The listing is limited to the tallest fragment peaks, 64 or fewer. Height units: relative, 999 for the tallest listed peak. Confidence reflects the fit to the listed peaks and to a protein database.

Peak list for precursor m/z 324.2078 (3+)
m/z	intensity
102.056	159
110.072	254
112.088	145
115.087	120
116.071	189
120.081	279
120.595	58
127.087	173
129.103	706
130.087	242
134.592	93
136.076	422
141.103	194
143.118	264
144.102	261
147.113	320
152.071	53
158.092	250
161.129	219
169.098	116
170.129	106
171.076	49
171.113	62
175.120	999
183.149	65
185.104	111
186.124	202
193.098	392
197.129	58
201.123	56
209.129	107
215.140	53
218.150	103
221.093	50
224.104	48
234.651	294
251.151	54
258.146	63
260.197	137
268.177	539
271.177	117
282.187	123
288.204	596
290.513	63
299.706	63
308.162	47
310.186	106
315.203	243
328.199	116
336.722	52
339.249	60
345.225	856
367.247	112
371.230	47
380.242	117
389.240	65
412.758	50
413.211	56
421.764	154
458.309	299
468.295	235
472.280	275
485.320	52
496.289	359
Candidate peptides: {"KRVELGLR": "90%"}
Mods: none; Elemental formula: C42H79N15O11; Calculated monoisotopic mass: 969.6083 Da; Mass error: -7.0 ppm; Share of listed intensity explained: 39%; Bond coverage: 5 of 7; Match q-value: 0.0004; Protein match: Large ribosomal subunit protein mL59 (mrpl25, Q7SEK9); Location: 103-110; Organism: Neurospora crassa
Marked peaks:
102.056	159	imm. E
110.072	254	?
112.088	145	imm. R-17
115.087	120	?
116.071	189	?
120.081	279	?
120.595	58	?
127.087	173	?
129.103	706	?
130.087	242	?
134.592	93	b2-17^2
136.076	422	?
141.103	194	?
143.118	264	?
144.102	261	?
147.113	320	?
152.071	53	?
158.092	250	y1-17
161.129	219	?
169.098	116	?
170.129	106	?
171.076	49	?
171.113	62	?
175.120	999	y1
183.149	65	?
185.104	111	?
186.124	202	?
193.098	392	?
197.129	58	?
201.123	56	?
209.129	107	?
215.140	53	?
218.150	103	?
221.093	50	?
224.104	48	?
234.651	294	?
251.151	54	?
258.146	63	?
260.197	137	?
268.177	539	b2-17
271.177	117	y2-17
282.187	123	?
288.204	596	y2
290.513	63	?
299.706	63	?
308.162	47	?
310.186	106	?
315.203	243	?
328.199	116	y3-17
336.722	52	?
339.249	60	?
345.225	856	y3
367.247	112	b3-17
371.230	47	?
380.242	117	?
389.240	65	?
412.758	50	y7-18^2
413.211	56	?
421.764	154	y7^2
458.309	299	y4
468.295	235	?
472.280	275	?
485.320	52	?
496.289	359	b4-17

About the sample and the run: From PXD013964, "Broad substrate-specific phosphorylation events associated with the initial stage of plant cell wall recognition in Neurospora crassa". In terms of species, the sample is from Neurospora crassa. Conditions of this sample: strain: FGSC 2489; genotype: wild type; medium: Vogel's salts, pre-grown on 2% sucrose; treatment: cellobiose; dose: 0.5%; time: 2 minute. The proteins were cleaved with trypsin. Acquisition instrument: Q Exactive.